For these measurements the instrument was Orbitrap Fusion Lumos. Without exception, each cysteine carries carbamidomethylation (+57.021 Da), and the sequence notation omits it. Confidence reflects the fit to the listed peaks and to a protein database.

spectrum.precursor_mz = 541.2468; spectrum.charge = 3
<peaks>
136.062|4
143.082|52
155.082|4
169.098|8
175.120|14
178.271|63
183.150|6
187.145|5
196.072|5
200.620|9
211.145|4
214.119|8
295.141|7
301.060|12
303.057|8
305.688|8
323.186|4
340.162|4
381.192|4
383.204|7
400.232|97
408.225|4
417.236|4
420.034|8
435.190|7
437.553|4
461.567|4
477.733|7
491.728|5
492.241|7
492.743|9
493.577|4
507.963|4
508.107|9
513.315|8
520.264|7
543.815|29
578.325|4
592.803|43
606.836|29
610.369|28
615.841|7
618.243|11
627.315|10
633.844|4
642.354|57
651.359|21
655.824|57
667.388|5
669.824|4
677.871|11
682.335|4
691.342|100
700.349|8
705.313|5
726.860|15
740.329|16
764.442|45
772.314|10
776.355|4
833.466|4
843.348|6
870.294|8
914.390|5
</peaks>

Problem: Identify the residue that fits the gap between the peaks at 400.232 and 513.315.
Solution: The observed gap, 113.083, agrees with the residue mass of leucine or isoleucine (L/I), 113.084.

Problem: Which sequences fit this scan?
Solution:
  AAAGS(+79.97)PRS(+79.97)PGPLPGAR, secure, 99%

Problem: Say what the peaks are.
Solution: [(175.120, "y1 +R"), (400.232, "y4 +PGA"), (200.620, "y4++"), (513.315, "y5 +L"), (610.369, "y6 +P"), (305.688, "y6++"), (667.388, "y7 +G"), (764.442, "y8 +P"), (592.803, "y11++ +PRS(+79.97)"), (740.329, "y14++ +AGS(+79.97)"), (143.082, "b2 +AA"), (214.119, "b3 +A"), (383.204, "y4-NH3"), (833.466, "y9-H3PO4"), (417.236, "y9-H3PO4++"), (543.815, "y11-H3PO4++"), (627.315, "y12-H3PO4++"), (655.824, "y13-H3PO4++"), (691.342, "y14-H3PO4++"), (726.860, "y15-H3PO4++"), (340.162, "b5-H3PO4"), (914.390, "b10-H3PO4"), (155.082, "int PG"), (183.150, "int PL-CO"), (211.145, "int PL")]

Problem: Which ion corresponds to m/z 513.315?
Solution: m/z 513.315: y5, the last 5 residues (LPGAR), charge 1+.

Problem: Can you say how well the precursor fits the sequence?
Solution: The m/z calculates to 541.2464, so the error is +0.7 ppm.